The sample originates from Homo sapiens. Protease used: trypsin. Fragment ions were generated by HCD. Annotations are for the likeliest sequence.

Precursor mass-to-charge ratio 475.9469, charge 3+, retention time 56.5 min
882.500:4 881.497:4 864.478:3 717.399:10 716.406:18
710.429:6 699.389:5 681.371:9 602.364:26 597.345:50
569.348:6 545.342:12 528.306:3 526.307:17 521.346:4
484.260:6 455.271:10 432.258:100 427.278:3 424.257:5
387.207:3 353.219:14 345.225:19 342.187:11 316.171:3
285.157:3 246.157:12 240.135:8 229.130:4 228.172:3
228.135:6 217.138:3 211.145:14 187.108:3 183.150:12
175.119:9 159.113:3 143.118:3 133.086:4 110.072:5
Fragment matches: 175.119 y1; 246.157 y2; 345.225 y3; 432.258 y4; 545.342 y5; 602.364 y6; 716.406 y7; 211.145 b2; 342.187 b3; 455.271 b4; 526.307 b5; 597.345 b6; 710.429 b7; 881.497 b9; 229.130 y2-NH3; 183.150 a2; 427.278 a4; 569.348 a6; 159.113 internal SV-CO; 187.108 internal SV; 228.135 internal LN; 285.157 internal LNG; 316.171 internal MLA; 387.207 internal MLAA
Likeliest peptide: PLMLAALNGLSVAR
How sure: secure, 99%
Error: +1.1 ppm
Share of listed intensity explained: 80%
Protein match: Tyrosine-protein phosphatase non-receptor type 14 (PTPN14, Q15678)
Species: Homo sapiens
Measured neutral mass: 1424.819 Da